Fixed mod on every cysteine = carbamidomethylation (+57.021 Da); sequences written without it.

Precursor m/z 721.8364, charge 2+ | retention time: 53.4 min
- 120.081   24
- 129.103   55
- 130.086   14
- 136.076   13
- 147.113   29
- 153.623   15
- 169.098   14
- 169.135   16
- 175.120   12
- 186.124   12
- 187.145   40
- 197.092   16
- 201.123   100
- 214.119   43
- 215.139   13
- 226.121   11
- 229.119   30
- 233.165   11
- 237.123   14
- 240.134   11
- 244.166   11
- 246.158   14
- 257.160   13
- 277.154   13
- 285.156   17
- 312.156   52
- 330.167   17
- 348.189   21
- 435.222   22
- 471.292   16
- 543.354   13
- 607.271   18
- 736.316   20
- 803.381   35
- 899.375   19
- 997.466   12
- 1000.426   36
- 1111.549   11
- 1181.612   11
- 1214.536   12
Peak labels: 147.113 (y1 +K); 348.189 (y3 +SN); 435.222 (y4 +S); 607.271 (y6 +GD); 736.316 (y7 +E); 899.375 (y8 +Y); 1000.426 (y9 +T); 229.119 (b2 +DI); 330.167 (b3 +T); 129.103 (y1-H2O); 130.086 (y1-NH3); 312.156 (b3-H2O); 201.123 (a2); 187.145 (internal IT-CO); 215.139 (internal IT); 136.076 (immonium Y)
Potential peptides:
#1 DITLTYEGDSSNK (high, 99%)
PTMs: none
Precursor error: +0.7 ppm
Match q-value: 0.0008
Precursor neutral mass: 1441.658 Da
Residues whose order the peaks leave open: D1-I2, G8-D9, S11-N12

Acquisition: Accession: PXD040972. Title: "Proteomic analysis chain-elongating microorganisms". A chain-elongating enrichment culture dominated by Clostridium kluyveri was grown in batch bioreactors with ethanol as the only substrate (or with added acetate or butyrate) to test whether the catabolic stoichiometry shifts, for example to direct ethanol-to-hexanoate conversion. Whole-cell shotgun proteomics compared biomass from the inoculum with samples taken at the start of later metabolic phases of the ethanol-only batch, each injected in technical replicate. Conditions of this sample: organism: Clostridium kluyveri-dominated enrichment culture; material: cell pellet; medium: mineral medium. Enzyme: trypsin. Fragmentation: HCD; instrument: Q Exactive.